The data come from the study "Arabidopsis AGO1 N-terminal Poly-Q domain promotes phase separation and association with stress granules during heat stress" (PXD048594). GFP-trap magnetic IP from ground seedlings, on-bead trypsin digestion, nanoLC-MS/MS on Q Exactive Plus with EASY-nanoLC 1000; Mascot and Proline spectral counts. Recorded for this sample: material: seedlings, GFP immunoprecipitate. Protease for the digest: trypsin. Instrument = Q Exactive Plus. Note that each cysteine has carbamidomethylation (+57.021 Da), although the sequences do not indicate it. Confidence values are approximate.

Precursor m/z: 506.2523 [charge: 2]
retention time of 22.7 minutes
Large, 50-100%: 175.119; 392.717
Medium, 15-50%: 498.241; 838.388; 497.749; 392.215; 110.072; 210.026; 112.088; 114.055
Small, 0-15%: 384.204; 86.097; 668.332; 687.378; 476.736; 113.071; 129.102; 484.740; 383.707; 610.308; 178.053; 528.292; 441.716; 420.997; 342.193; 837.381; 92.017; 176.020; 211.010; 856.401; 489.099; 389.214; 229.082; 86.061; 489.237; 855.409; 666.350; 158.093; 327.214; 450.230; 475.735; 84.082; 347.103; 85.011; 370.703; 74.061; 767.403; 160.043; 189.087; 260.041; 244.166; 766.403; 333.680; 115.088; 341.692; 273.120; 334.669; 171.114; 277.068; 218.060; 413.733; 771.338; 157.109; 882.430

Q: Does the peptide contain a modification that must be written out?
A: Yes, as follows: acetylation on the N-terminus.

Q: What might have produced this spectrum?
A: (ac)-ADTHRVDR
Probability: 95%

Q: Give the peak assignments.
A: 175.119 -> y1, 392.215 -> y6 2+, 110.072 -> immonium H, 112.088 -> immonium R-NH3, 114.055 -> b1, 383.707 -> y6-NH3 2+, 528.292 -> y4-NH3, 837.381 -> b7, 389.214 -> y3, 229.082 -> b2, 86.061 -> a1, 158.093 -> y1-NH3, 74.061 -> immonium T, 766.403 -> y6-NH3, 341.692 -> y5 2+, 273.120 -> y2-NH3, 157.109 -> y1-H2O

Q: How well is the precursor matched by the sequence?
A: The error is +0.7 ppm, given a calculated m/z of 506.2520.

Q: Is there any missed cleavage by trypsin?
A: 1, located after R5.